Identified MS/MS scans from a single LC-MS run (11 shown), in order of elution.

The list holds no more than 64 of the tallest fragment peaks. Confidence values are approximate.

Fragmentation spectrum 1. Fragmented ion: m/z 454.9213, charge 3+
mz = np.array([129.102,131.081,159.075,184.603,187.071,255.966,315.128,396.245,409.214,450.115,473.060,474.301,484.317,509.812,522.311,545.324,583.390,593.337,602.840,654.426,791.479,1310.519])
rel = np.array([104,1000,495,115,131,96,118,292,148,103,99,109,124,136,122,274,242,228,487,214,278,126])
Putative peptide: SADAAGVHAVIVPR (high, 99%)
Calculated mass: 1361.7415 Da
Intensity explained: 75%
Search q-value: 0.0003
Fragment annotation:
484.317 y4
583.390 y5
654.426 y6
791.479 y7
396.245 y7++
509.812 y10++
545.324 y11++
602.840 y12++
159.075 b2
131.081 a2
187.071 int(AD)
315.128 int(DAAG)

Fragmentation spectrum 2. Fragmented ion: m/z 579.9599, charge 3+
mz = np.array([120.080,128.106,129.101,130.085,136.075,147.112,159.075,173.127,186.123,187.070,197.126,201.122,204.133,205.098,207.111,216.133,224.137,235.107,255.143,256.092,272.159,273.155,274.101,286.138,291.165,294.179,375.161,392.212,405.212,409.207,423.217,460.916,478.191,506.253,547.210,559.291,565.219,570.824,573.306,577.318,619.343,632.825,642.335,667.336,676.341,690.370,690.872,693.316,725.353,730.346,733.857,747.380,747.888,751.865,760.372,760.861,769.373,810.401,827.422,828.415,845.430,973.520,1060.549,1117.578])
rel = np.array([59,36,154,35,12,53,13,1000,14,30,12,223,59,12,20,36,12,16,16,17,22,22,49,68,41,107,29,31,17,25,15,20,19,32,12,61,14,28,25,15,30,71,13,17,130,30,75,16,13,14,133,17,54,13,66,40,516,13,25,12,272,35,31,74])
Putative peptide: SIADSFGSKPELNTSGK (high, 99%)
Calculated mass: 1736.8581 Da
Intensity explained: 82%
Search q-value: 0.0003
Fragment annotation:
147.112 y1
204.133 y2
291.165 y3
392.212 y4
506.253 y5
619.343 y6
845.430 y8
423.217 y8++
973.520 y9
1060.549 y10
1117.578 y11
559.291 y11++
632.825 y12++
676.341 y13++
733.857 y14++
769.373 y15++
201.122 b2
272.159 b3
129.101 y1-H2O
130.085 y1-NH3
186.123 y2-H2O
273.155 y3-H2O
827.422 y8-H2O
667.336 y13-H2O++
760.372 y15-H2O++
760.861 y15-NH3++
173.127 a2
159.075 int(AD-CO)
187.070 int(AD)
205.098 int(FG)
207.111 int(SF-CO)
216.133 int(SK)
235.107 int(SF)
256.092 int(ADS-H2O)
274.101 int(ADS)
120.080 immonium F

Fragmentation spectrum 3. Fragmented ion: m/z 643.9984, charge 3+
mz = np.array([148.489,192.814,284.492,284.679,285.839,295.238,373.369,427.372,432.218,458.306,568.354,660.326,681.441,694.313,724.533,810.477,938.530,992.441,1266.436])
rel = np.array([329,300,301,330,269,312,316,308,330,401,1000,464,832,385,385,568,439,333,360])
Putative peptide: RVQIAIEQGQM[+15.9949]DLAEGR (fairly high, 90%)
Calculated mass: 1928.9738 Da
Intensity explained: 54%
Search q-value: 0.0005
Fragment annotation:
432.218 y4
660.326 y6
992.441 y9
568.354 b5
284.679 b5++
681.441 b6
810.477 b7
938.530 b8

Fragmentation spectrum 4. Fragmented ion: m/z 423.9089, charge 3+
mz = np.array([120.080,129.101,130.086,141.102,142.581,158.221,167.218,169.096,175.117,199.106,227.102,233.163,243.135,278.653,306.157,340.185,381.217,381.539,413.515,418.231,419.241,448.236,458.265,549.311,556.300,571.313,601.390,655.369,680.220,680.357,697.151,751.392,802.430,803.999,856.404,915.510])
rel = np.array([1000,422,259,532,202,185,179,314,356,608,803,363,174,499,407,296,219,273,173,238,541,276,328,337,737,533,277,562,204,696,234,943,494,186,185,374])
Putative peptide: KPELFVHLMR (high, 99%)
Calculated mass: 1268.7063 Da
Intensity explained: 56%
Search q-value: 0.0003
Fragment annotation:
175.117 y1
306.157 y2
419.241 y3
556.300 y4
278.653 y4++
655.369 y5
802.430 y6
915.510 y7
458.265 y7++
571.313 y9++
169.096 b3-H2O++
418.231 precursor-NH3+++
199.106 int(PE-CO)
227.102 int(PE)
340.185 int(PEL)
120.080 immonium F

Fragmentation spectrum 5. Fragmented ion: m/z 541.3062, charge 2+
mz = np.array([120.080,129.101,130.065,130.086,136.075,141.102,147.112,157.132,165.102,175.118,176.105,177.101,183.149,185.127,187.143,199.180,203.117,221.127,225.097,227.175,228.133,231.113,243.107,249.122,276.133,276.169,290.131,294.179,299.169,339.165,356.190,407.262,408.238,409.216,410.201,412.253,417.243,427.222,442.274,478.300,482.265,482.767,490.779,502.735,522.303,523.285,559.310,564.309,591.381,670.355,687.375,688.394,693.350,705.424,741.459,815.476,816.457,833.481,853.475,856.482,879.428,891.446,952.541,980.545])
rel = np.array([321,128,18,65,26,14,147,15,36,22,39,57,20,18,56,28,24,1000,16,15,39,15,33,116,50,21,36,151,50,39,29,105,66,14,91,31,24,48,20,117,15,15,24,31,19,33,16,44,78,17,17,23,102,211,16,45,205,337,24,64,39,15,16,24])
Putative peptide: TFQNLALFK (fairly high, 95%)
Calculated mass: 1080.5968 Da
Intensity explained: 74%
Fragment annotation:
147.112 y1
294.179 y2
407.262 y3
478.300 y4
591.381 y5
705.424 y6
833.481 y7
417.243 y7++
980.545 y8
490.779 y8++
249.122 b2
129.101 y1-H2O
130.086 y1-NH3
276.169 y2-H2O
688.394 y6-NH3
816.457 y7-NH3
482.265 y8-NH3++
231.113 b2-H2O
221.127 a2
157.132 int(LA-CO)
185.127 int(LA)
228.133 int(NL)
243.107 int(QN)
276.133 int(FQ)
299.169 int(NLA)
356.190 int(QNL)
412.253 int(NLAL)
120.080 immonium F
482.767 y8-NH3++ 13C

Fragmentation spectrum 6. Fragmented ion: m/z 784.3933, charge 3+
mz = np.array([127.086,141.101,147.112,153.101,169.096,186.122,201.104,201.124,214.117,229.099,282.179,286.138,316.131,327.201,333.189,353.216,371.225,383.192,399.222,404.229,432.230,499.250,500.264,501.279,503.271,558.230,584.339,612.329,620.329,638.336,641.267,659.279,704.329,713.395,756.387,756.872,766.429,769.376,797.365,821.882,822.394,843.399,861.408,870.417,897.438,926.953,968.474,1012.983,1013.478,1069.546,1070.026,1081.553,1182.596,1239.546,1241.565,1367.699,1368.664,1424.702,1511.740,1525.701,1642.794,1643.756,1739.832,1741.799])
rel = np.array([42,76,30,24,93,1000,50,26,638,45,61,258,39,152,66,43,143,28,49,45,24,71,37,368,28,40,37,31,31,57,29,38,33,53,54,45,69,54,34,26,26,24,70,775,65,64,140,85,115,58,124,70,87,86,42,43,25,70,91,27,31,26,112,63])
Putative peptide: NVIGDIPMSGGQTLAQMHPAWK (high, 99%)
Calculated mass: 2350.1562 Da
Intensity explained: 80%
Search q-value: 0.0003
Fragment annotation:
147.112 y1
333.189 y2
404.229 y3
501.279 y4
638.336 y5
769.376 y6
897.438 y7
968.474 y8
1081.553 y9
1182.596 y10
1367.699 y12
1424.702 y13
1511.740 y14
1642.794 y15
821.882 y15++
1739.832 y16
870.417 y16++
926.953 y17++
1012.983 y19++
214.117 b2
327.201 b3
499.250 b5
612.329 b6
704.329 y13-NH3++
861.408 y16-H2O++
186.122 a2
584.339 a6
141.101 int(PA-CO)
169.096 int(PA)
201.104 int(PM-CO)
229.099 int(PM)
286.138 int(IGD)
316.131 int(PMS)
383.192 int(GDIP)
399.222 int(IGDI)
558.230 int(PMSGGQ)
1013.478 y19++ 13C

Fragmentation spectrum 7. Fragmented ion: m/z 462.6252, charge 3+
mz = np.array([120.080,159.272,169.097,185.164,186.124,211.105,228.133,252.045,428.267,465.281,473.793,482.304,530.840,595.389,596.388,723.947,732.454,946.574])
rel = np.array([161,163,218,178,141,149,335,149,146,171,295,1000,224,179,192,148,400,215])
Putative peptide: LNVITLHLPPLR (fairly high, 90%)
Calculated mass: 1384.8555 Da
Intensity explained: 61%
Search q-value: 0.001
Fragment annotation:
482.304 y4
595.389 y5
732.454 y6
946.574 y8
473.793 y8++
228.133 b2
465.281 y4-NH3
211.105 b2-NH3

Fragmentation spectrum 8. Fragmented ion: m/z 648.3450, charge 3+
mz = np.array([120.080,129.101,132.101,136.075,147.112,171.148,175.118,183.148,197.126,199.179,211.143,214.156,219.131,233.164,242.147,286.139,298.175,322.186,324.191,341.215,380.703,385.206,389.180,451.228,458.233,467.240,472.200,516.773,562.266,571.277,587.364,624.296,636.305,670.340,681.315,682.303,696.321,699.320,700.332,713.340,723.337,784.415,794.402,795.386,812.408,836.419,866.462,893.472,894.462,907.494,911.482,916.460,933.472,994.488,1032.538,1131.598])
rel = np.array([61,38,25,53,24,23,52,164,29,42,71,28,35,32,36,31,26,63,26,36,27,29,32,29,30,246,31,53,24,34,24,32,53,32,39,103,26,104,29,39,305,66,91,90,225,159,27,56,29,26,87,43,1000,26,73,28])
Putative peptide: QLVADDGLVVPLSNAEFR (high, 99%)
Calculated mass: 1942.0160 Da
Intensity explained: 83%
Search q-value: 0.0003
Fragment annotation:
175.118 y1
322.186 y2
451.228 y3
636.305 y5
723.337 y6
836.419 y7
933.472 y8
467.240 y8++
1032.538 y9
516.773 y9++
1131.598 y10
242.147 b2
341.215 b3
699.320 b7
812.408 b8
911.482 b9
458.233 y8-H2O++
324.191 b3-NH3
624.296 b6-H2O
681.315 b7-H2O
682.303 b7-NH3
794.402 b8-H2O
795.386 b8-NH3
893.472 b9-H2O
214.156 a2
784.415 a8
183.148 int(PL-CO)
197.126 int(VP)
211.143 int(PL)
286.139 int(VAD)
298.175 int(PLS)
385.206 int(DGLV)
120.080 immonium F

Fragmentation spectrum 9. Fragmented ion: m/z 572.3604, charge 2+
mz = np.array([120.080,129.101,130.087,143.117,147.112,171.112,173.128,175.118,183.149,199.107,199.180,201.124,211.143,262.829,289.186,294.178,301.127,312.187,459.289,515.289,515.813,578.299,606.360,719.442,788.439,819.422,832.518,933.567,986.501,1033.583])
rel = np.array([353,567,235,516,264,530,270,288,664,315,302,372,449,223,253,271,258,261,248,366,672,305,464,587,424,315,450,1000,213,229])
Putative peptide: LPTLLFAVAAK (high, 99%)
Calculated mass: 1142.7063 Da
Intensity explained: 73%
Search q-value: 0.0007
Fragment annotation:
147.112 y1
289.186 y3
459.289 y5
606.360 y6
719.442 y7
832.518 y8
933.567 y9
515.813 y10++
211.143 b2
312.187 b3
129.101 y1-H2O
130.087 y1-NH3
201.124 y2-NH3
294.178 b3-H2O
183.149 a2
143.117 int(AV-CO)
171.112 int(AV)
199.107 int(PT)
120.080 immonium F

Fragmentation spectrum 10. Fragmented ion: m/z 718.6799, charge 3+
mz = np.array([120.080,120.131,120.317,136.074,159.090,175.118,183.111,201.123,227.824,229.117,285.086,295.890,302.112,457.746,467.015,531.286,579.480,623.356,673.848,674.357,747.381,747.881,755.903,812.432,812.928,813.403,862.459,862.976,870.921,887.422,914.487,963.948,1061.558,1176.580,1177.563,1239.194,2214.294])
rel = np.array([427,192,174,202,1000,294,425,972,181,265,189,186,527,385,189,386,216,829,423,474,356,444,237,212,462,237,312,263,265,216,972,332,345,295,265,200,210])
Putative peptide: EVWDMFGIDFPGHPHLTR (fairly high, 90%)
Calculated mass: 2153.0153 Da
Intensity explained: 58%
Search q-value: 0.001
Fragment annotation:
175.118 y1
623.356 y5
914.487 y8
457.746 y8++
1061.558 y9
531.286 y9++
1176.580 y10
673.848 y12++
747.381 y13++
229.117 b2
201.123 a2
302.112 int(WD)
120.080 immonium F
159.090 immonium W
747.881 y13++ 13C

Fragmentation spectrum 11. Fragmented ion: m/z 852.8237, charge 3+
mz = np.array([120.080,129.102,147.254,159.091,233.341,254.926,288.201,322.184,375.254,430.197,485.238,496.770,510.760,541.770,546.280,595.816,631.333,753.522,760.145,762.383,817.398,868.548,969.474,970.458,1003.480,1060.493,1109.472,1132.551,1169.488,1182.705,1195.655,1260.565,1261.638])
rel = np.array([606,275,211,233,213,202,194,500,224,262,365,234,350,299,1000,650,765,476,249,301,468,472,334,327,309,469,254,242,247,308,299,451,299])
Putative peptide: ERGHILEGQAVALSNIDPVIALIK (fairly high, 90%)
Calculated mass: 2555.4435 Da
Intensity explained: 36%
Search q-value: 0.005
Fragment annotation:
753.522 y7
868.548 y8
1182.705 y11
510.760 b9++
546.280 b10++
595.816 b11++
631.333 b12++
129.102 y1-H2O

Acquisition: Peptides were generated by digestion with trypsin. These are HCD spectra acquired on Orbitrap Exploris 480.